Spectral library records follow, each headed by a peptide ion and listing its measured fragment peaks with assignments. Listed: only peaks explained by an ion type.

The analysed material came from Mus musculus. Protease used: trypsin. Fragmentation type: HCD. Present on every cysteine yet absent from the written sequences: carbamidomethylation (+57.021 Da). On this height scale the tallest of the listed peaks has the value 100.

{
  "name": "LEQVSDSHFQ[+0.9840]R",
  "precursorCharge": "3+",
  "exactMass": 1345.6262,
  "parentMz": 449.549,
  "peak_mz": [976.446,877.382,790.350,675.313,588.286,544.249,543.752,451.229,439.193,430.184,395.677,371.191,338.162,258.110,243.134,240.099,225.097,215.139,175.120,120.081,110.071],
  "y": [40,100,25,58,29,34,21,64,83,14,26,17,27,18,34,40,13,96,43,14,69],
  "annotation": ["y8","y7","y6","y5","y4","y9-NH3++","y9-H2O++","y3","y7++","y7-H2O++","y6++","b3","y5++","int(EQ)","b2","int(EQ-H2O)","int(SH)","a2","y1","Imm-F","Imm-H"]
}
Reliability: near certain

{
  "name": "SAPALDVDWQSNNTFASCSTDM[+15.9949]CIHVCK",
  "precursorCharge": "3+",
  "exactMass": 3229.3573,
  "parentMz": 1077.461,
  "peak_mz": [1731.683,1584.632,1520.638,1513.595,1449.600,1426.577,1280.509,1266.545,1202.534,1179.489,1138.466,1074.437,1061.435,1060.443,963.419,817.389,816.385,611.302,543.267,537.267,496.276,443.217,422.240,406.213,397.207,327.167,309.155,307.144,282.182,256.130,169.097,159.092,159.077,141.103,131.082,129.102,120.081],
  "y": [11,22,16,29,16,12,10,24,10,11,8,11,8,8,20,10,10,38,43,12,22,11,9,30,100,29,19,60,32,29,80,13,15,26,29,11,28],
  "annotation": ["y14","y13","y13-CH4SO","y12","y12-CH4SO","y11","y21-NH3++","y10","y10-CH4SO","y9","y19++","y18++","y8-NH3","y8-H2O","y7","y6 iso1","y6","int(PALDVD)","y4","b6-H2O","int(PALDV)","int(LDVD)","b5-H2O","y3","int(PALD)","b4","b4-H2O","y2","int(PAL)","b3","int(AP)","Imm-W","b2","int(AP-CO)","a2","y1-H2O","Imm-F"]
}
Reliability: near certain